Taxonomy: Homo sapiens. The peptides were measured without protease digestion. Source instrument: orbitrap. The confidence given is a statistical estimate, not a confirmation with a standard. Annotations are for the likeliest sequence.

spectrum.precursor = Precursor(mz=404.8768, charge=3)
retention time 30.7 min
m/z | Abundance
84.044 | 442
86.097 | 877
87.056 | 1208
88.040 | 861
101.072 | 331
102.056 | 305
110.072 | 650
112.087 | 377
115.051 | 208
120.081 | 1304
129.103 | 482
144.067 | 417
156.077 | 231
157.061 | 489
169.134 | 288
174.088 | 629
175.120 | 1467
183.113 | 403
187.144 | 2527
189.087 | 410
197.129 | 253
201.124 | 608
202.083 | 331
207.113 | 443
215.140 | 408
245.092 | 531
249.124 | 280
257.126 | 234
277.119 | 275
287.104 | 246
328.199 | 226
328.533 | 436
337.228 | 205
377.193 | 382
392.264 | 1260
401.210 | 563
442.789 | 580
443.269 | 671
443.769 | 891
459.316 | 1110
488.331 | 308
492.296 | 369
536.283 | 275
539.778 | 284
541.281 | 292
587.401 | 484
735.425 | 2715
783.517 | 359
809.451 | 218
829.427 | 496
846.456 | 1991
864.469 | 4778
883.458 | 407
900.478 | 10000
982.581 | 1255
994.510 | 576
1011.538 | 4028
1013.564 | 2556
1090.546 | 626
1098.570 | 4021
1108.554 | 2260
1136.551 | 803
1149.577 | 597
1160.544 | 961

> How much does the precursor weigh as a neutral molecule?
A neutral mass of 1211.609 Da follows from (m/z − 1.00728) × 3.

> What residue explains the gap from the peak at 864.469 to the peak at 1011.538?
A difference of 147.069 is observed; it matches phenylalanine (F), residue mass 147.068.

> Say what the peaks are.
864.469: y(6), 1011.538: y(7), 1098.570: y(8), 735.425: y(5), 846.456: y(6)-H2O, 175.120: y(1), 120.081: imm F, 87.056: a(1), 459.316: y(3), 174.088: a(2), 994.510: y(7)-NH3, 84.044: imm E-H2O, 112.087: imm R-NH3, 202.083: b(2), 102.056: imm E, 541.281: y(8)-NH3++

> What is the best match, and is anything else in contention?
NSFEFEKRR, probability 0.99

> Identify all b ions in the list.
b2.

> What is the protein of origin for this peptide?
Probable ribosome biogenesis protein RLP24 (RSL24D1, Q9UHA3), residues 67 to 75.